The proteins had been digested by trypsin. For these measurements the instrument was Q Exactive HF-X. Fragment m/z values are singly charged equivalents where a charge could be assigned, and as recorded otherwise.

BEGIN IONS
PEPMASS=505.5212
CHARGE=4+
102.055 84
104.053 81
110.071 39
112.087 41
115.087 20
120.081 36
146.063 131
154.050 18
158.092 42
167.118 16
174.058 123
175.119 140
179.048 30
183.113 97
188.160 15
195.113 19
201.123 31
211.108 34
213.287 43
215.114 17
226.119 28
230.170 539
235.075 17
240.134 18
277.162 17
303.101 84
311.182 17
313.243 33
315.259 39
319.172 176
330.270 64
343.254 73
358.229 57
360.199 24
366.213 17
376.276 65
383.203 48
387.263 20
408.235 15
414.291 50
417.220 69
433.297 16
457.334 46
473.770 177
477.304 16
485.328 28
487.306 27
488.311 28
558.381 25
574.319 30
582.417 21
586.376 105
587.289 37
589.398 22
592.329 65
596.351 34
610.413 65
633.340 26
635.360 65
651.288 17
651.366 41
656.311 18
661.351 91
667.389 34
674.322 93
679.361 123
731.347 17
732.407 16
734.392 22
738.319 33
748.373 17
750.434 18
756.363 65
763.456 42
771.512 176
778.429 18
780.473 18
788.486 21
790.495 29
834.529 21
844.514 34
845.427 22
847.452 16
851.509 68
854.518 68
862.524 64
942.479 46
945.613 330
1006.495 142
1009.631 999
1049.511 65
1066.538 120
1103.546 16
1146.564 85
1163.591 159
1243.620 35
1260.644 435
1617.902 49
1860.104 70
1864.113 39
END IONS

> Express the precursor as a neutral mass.
2018.056 Da, found by subtracting 1.00728 from the m/z and multiplying the difference by 4.

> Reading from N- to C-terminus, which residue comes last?
R = arginine.

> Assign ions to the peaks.
Imm-E (102.055), Imm-M (104.053), Imm-R-NH3 (112.087), a1 (146.063), y1-NH3 (158.092), b1 (174.058), y1 (175.119), y2-NH3 (215.114), tag ion (230.170), b2 (303.101), internal-PGR (311.182), y3 (319.172), internal-PPGR (408.235), internal-EVK[TMT6plex] (586.376), y7 (756.363), y10-NH3 (1049.511), y10 (1066.538), y11-NH3 (1146.564), y11 (1163.591), y12-NH3 (1243.620), y12 (1260.644), y13 (1617.902)

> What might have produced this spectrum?
[Acetyl]-MEVK[TMT6plex]PPPGRPQPDSGR
Match confidence: 0.99